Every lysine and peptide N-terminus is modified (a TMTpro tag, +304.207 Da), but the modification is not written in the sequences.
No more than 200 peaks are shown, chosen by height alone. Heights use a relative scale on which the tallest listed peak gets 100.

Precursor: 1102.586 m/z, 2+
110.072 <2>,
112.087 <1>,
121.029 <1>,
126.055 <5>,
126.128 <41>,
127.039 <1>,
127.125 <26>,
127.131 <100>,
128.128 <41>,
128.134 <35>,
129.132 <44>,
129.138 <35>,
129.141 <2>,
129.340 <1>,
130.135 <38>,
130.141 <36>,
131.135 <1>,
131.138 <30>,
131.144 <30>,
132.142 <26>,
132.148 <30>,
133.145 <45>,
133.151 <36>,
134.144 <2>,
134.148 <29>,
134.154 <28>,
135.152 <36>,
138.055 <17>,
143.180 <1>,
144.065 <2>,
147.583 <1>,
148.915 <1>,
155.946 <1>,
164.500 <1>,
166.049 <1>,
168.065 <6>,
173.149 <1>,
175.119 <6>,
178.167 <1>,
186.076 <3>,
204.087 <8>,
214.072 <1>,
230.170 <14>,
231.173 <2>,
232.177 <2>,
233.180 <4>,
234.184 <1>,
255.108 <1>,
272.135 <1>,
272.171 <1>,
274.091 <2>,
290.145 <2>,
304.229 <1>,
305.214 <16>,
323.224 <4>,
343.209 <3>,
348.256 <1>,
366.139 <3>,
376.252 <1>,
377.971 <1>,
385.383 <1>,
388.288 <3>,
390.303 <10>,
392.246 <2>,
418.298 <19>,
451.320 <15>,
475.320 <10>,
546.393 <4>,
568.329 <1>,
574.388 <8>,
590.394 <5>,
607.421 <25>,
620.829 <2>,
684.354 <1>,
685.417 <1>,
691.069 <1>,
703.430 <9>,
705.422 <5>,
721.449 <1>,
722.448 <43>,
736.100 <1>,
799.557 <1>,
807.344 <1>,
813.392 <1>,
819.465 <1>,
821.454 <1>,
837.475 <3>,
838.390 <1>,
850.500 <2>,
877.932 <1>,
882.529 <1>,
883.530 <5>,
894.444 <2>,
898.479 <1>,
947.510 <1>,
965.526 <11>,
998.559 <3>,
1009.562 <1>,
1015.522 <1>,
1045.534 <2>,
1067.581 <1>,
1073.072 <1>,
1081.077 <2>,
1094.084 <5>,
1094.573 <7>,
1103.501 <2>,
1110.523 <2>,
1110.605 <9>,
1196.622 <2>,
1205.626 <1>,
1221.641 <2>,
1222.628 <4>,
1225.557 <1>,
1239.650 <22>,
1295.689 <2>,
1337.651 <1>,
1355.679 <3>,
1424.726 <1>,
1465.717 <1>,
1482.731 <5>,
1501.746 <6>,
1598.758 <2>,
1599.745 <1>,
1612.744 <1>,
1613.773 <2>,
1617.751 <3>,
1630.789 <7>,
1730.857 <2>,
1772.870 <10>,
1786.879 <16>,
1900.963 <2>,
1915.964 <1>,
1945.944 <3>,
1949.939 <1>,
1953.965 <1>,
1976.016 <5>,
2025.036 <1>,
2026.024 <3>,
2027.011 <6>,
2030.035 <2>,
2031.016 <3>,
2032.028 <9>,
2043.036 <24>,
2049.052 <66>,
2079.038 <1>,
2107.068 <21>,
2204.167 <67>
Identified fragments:
  451.32 y1
  607.42 y2
  722.45 y3
  837.48 y4
  1009.56 y6
  1110.61 y7
  1239.65 y8
  1501.75 y10
  1630.79 y11
  1786.88 y13
  418.30 b1
  475.32 b2
  574.39 b3
  703.43 b4
  850.50 b5
  965.53 b6
  1482.73 b11
  590.39 y2-NH3
  705.42 y3-NH3
  819.47 y4-H2O
  1221.64 y8-H2O
  1222.63 y8-NH3
  1337.65 y9-NH3
  1613.77 y11-NH3
  685.42 b4-H2O
  947.51 b6-H2O
  390.30 a1
  546.39 a3
  1094.08 p-NH3^2
  2204.17 p
  112.09 imm(R-NH3)
  305.21 intact tag
  126.13 reporter ion
  127.13 reporter ion
  127.13 reporter ion
  128.13 reporter ion
  128.13 reporter ion
  129.13 reporter ion
  129.14 reporter ion
  129.14 reporter ion
  130.14 reporter ion
  130.14 reporter ion
  131.14 reporter ion
  131.14 reporter ion
  131.14 reporter ion
  132.14 reporter ion
  132.15 reporter ion
  133.15 reporter ion
  133.15 reporter ion
  134.14 reporter ion
  134.15 reporter ion
  134.15 reporter ion
  135.15 reporter ion
Peptide: LGVEFDETTADDRK - high
Matched intensity: 76%
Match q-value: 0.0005
Organism: Homo sapiens
Measured neutral mass: 2203.157 Da
Order not fixed by the main ion series: T9-A10

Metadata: Biological source: Homo sapiens. The sample: material: left ventricular myocardium. Digestion: trypsin. Acquired on Q Exactive HF-X. The peak lists were processed by MaxQuant, which moves fragments of known charge to their 1+ m/z.